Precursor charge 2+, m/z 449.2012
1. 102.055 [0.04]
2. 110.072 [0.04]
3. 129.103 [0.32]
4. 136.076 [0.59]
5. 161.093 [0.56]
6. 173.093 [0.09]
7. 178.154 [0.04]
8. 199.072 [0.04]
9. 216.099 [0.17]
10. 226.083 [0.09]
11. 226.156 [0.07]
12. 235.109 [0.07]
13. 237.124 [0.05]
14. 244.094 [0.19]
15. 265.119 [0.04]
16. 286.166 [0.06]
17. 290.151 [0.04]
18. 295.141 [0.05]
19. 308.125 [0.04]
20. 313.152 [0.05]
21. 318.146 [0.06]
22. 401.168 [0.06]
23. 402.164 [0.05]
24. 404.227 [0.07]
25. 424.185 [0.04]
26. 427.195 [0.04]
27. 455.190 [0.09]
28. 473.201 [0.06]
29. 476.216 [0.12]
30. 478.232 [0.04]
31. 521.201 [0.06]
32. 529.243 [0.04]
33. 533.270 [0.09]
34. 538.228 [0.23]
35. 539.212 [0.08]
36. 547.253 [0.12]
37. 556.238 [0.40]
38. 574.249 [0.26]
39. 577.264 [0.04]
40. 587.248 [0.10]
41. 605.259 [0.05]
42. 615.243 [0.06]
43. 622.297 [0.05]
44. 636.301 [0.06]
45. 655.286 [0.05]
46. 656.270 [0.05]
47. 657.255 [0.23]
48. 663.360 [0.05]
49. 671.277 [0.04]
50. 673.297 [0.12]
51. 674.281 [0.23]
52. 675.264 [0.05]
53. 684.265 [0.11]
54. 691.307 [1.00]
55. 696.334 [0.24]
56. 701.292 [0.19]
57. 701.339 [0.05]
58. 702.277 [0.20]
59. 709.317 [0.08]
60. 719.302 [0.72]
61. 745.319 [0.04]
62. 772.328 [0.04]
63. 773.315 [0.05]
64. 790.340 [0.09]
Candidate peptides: {"NEGTATYAA": "confident, 99%"}
PTMs: none
Molecular formula: C37H56N10O16
Monoisotopic mass: 896.3876 Da
Error: +0.3 ppm
Bond coverage: 5 of 8
Protein match: Junction plakoglobin (JUP, P14923)
Position in protein: 638-646
Neutral mass: 896.388 Da
Fragment annotation: 102.055 Imm-E, 136.076 Imm-Y, 161.093 y2, 216.099 a2, 226.083 b2-H2O, 244.094 b2, 402.164 b4, 455.190 b5-H2O, 473.201 b5, 478.232 y5-H2O, 556.238 b6-H2O, 574.249 b6, 636.301 y7-H2O, 719.302 b7-H2O, 790.340 b8-H2O

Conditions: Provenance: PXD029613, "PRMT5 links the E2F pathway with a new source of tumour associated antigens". Species: Homo sapiens. Sample details: strain: HCT116; material: colon cancer cells. Note that the peptides were measured with no protease digestion. Spectra from Orbitrap Fusion Lumos.